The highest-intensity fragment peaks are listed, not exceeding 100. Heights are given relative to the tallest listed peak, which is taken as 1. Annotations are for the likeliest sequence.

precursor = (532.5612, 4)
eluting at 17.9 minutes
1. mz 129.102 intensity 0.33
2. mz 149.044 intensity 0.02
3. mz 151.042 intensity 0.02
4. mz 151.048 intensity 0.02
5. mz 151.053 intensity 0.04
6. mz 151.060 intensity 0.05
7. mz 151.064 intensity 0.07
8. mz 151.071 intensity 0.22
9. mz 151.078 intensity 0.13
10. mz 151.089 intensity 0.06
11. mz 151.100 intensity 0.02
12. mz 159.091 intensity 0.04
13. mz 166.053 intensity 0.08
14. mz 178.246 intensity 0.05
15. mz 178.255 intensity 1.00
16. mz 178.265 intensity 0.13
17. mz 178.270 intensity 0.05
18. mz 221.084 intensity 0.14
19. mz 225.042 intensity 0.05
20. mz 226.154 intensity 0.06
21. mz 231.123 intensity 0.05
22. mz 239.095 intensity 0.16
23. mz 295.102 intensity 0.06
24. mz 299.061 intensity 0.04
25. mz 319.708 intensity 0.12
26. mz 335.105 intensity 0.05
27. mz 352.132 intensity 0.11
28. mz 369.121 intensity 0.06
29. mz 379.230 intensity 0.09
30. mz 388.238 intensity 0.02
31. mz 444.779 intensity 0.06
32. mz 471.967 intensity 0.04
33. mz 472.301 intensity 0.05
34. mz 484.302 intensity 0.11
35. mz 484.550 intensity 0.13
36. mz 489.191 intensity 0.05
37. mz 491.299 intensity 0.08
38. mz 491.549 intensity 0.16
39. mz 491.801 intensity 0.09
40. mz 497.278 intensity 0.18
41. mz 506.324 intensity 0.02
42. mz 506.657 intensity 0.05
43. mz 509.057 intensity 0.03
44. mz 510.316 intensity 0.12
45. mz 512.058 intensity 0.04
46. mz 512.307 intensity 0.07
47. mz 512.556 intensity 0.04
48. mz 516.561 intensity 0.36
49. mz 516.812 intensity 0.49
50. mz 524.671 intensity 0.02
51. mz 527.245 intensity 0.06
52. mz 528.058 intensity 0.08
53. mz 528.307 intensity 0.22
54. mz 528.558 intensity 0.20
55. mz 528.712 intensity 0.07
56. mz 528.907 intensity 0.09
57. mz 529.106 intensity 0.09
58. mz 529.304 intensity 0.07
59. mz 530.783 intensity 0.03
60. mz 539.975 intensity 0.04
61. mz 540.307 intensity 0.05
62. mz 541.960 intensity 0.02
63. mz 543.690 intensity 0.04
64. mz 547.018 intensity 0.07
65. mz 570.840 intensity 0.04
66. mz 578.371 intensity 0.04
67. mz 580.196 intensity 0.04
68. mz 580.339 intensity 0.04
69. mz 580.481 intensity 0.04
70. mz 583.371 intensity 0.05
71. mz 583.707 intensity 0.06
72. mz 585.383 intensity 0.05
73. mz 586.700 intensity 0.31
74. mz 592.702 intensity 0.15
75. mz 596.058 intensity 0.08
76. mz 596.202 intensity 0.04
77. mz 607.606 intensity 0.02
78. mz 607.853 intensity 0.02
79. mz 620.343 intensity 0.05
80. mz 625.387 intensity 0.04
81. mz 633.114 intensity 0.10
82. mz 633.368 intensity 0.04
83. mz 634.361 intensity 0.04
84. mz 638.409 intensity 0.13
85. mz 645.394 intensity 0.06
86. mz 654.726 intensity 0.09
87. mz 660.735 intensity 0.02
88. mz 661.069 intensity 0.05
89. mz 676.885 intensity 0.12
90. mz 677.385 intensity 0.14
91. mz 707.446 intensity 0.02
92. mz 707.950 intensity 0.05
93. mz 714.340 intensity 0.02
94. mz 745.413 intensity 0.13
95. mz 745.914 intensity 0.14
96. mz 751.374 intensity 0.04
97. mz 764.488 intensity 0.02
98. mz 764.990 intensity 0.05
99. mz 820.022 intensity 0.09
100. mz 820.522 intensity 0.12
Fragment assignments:
m/z 166.053: y1 +M(ox)
m/z 352.132: y2 +W
m/z 489.191: y3 +H
m/z 714.340: y5 +PK
m/z 620.343: y10^2
m/z 676.885: y11^2 +L
m/z 745.413: y12^2 +H
m/z 497.278: y12^3
m/z 539.975: y13^3 +K
m/z 510.316: b5
m/z 638.409: b6 +K
m/z 319.708: b6^2
m/z 388.238: b7^2 +H
m/z 444.779: b8^2 +L
m/z 707.446: b13^2
m/z 471.967: b13^3
m/z 820.022: b15^2 +PK
m/z 547.018: b15^3
m/z 592.702: b16^3 +H
m/z 654.726: b17^3 +W
m/z 379.230: b7-H2O^2
m/z 516.561: parent-CH4SO^4
m/z 528.058: parent-H2O^4
m/z 528.307: parent-NH3^4
m/z 159.091: imm W
m/z 472.301: b13^3 iso1
m/z 516.812: parent-CH4SO^4 iso1
m/z 528.558: parent-NH3^4 iso1
m/z 540.307: y13^3 iso1
m/z 677.385: y11^2 iso1
m/z 745.914: y12^2 iso1
m/z 820.522: b15^2 iso1
Peptide matches:
1. ARGPKKHLKRVAAPKHWM(ox): 90%
Formula: C96H159N33O20S; Intensity explained: 40%; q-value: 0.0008; Residues whose order the peaks leave open: A1-K5, K9-A13, P14-K15

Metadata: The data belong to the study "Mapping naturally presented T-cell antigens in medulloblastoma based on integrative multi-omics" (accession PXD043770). The sample originates from Homo sapiens. Sample details: material: brain tumor tissue; clinical group: medulloblastoma; extract: HLA class II immunoprecipitation (Tü39 and L243). The samples were not digested with a protease. Mass spectrometer: Orbitrap Fusion Lumos. Fragmentation method: HCD.